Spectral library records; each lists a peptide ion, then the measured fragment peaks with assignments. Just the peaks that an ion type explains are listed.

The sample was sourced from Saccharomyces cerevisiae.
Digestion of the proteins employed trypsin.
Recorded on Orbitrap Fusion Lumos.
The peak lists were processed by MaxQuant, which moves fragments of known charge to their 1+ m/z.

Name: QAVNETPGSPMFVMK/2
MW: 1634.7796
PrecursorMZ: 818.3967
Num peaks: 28
182.093 9 b2-18
200.103 18 b2
214.119 7 VN internal
226.083 5 NE-18 internal
244.093 10 NE internal
278.154 10 y2
281.162 6 b3-18
282.146 9 b3-17
299.172 19 b3
343.162 4 VNE internal
345.140 6 NET internal
376.169 11 PMF internal
377.223 5 y3
395.207 4 b4-18
475.238 9 PMFV internal
497.246 4 y9(2+)
524.250 5 b5-18
524.289 7 y4
525.232 13 b5-17
617.278 12 PGSPMF internal
752.385 37 y6
809.391 4 precursor-18(2+)
839.419 7 y7
975.478 4 y9-18
993.491 100 y9
1094.531 21 y10
1223.587 12 y11
1337.624 18 y12
ID confidence: near certain

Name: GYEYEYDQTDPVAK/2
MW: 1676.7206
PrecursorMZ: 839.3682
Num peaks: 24
193.097 100 a2
218.150 28 y2
221.092 61 b2
244.093 6 DQ internal
265.119 22 YE-28 internal
268.166 6 PVA internal
275.102 10 YE-18 internal
293.113 24 YE internal
350.135 36 b3
407.156 5 YDQ internal
414.272 96 y4
460.167 7 DQTD internal
485.202 10 a4
513.198 6 b4
529.299 11 y5
630.344 14 y6
741.382 13 y7-17
758.407 13 y7
873.434 38 y8
1018.486 10 y9-18
1036.497 65 y9
1165.540 50 y10
1328.602 33 y11
1457.640 8 y12
ID confidence: near certain